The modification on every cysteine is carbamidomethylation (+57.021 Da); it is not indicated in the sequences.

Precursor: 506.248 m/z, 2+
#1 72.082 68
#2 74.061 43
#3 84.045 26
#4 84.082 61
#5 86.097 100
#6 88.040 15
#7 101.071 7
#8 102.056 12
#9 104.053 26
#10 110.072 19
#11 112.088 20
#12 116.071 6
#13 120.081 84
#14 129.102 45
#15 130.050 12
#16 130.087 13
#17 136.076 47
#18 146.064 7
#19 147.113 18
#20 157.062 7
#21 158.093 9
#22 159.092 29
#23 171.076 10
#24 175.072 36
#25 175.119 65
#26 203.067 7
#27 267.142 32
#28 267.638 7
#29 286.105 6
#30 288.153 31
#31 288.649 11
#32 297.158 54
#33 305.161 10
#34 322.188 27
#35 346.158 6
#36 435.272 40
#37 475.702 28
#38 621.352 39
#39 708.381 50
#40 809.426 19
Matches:
  DSTSWLFR [99%]
Mods: none; Molecular formula: C46H66N12O14; Calculated mass: 1010.4821 Da; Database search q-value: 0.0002; Observed mass: 1010.481 Da
Peak identities: y1 = 175.12, y2 = 322.19, y3 = 435.27, y4 = 621.35, y5 = 708.38, y6 = 809.43, b2 = 203.07, y1-NH3 = 158.09, y2-NH3 = 305.16, b3-H2O = 286.11, a1 = 88.04, a2 = 175.07, imm(T) = 74.06, imm(L/I) = 86.10, imm(R-NH3) = 112.09, imm(F) = 120.08, imm(W) = 159.09

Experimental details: Biological source: Arabidopsis thaliana. Sample details: strain: Col-0; material: roots; treatment: naphthyl acetic acid; dose: 5 µM; time: 3 days after treatment (17 days growth); medium: 0.3x Murashige and Skoog, 1% sucrose, liquid; extract: anti-GFP co-immunoprecipitation of crosslinked microsomes. Proteins were proteolysed with trypsin. The instrument in this experiment was Q Exactive.